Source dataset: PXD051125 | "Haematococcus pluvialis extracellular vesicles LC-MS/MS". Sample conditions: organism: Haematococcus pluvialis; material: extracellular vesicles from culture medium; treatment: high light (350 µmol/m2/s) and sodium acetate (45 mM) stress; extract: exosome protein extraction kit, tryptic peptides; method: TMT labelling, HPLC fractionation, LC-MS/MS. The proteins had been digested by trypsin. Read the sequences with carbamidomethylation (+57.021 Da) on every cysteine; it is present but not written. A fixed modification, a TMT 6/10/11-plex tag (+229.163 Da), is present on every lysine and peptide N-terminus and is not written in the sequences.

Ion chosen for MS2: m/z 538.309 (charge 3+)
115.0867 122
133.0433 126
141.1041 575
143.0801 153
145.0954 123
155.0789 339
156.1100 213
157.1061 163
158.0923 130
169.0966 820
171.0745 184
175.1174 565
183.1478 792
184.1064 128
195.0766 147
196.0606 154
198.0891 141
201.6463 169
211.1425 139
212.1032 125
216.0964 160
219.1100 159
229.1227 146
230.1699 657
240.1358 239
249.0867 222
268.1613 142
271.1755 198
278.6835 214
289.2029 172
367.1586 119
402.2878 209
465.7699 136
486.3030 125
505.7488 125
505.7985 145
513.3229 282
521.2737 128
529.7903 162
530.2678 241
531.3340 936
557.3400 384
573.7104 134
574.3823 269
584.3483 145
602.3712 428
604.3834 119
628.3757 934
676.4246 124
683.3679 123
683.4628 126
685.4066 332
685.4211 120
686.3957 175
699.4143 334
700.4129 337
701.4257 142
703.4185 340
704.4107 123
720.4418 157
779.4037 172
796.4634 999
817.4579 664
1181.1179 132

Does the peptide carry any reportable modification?
No modification to report.

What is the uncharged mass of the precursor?
1611.905 Da = 3 × (m/z − 1.00728).

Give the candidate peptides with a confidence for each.
SITATNPAAATPIR, probability 99%

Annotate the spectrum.
175.1174 (y1); 486.3030 (y4); 557.3400 (y5); 628.3757 (y6); 699.4143 (y7); 796.4634 (y8); 531.3340 (b3); 602.3712 (b4); 703.4185 (b5); 817.4579 (b6); 158.0923 (y1-17); 271.1755 (y2-17); 513.3229 (b3-18); 685.4066 (b5-18); 402.2878 (a2); 115.0867 (internal AA-28); 143.0801 (internal AA); 169.0966 (internal PA); 183.1478 (internal PI-28); 184.1064 (internal NP-28); 198.0891 (internal TN-18); 211.1425 (internal PI); 212.1032 (internal NP); 216.0964 (internal TN); 240.1358 (internal PAA); 230.1699 (tag ion)

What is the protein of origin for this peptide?
Uncharacterized protein (HaLaN_30444, A0A6A0AGP1, Haematococcus lacustris), residues 2 to 15; it is shared, with other genes numbering 1.

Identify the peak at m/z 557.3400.
Assignment for m/z 557.3400: y5, i.e. the last 5 residues (ATPIR), charge 1+.

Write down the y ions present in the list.
y1, y4, y5, y6, y7 and y8.

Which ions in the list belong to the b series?
b3, b4, b5 and b6.